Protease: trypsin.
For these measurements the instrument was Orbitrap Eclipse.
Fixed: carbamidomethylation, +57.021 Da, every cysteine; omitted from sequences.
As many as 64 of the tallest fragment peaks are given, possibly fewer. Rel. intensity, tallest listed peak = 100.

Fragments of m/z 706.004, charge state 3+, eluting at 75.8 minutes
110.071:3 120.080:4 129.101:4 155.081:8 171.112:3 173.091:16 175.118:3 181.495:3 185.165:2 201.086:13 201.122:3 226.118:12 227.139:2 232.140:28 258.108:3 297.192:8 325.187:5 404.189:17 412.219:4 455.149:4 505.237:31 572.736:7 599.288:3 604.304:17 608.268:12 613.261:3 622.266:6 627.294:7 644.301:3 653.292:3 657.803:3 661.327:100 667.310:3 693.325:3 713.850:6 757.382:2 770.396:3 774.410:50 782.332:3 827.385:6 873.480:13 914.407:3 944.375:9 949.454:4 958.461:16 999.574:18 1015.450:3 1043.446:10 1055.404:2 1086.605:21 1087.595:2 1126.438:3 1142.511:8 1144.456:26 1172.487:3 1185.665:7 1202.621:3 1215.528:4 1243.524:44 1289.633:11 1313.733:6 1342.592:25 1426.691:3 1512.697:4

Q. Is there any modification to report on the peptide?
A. No, none to report.

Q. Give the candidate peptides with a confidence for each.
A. {"AEGGFDIHSDDVVLGVTGDGR": "99%"}

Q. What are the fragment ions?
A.
immonium H: 110.071
immonium F: 120.080
internal LG: 171.112
a2: 173.091
y1: 175.118
b2: 201.086
internal VT: 201.122
y2: 232.140
b3: 258.108
y4: 404.189
internal HSDD: 455.149
y5: 505.237
b11++: 572.736
y6: 604.304
b12-H2O++: 613.261
b12++: 622.266
y7-NH3: 644.301
y7: 661.327
y14++: 713.850
y8-NH3: 757.382
y15++: 770.396
y8: 774.410
y9: 873.480
b9: 914.407
y19-H2O++: 949.454
y19++: 958.461
b11-H2O: 1126.438
b11: 1144.456
a12: 1215.528
b12: 1243.524
y13: 1289.633
b13: 1342.592
y14: 1426.691
b15: 1512.697

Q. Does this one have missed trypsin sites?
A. No.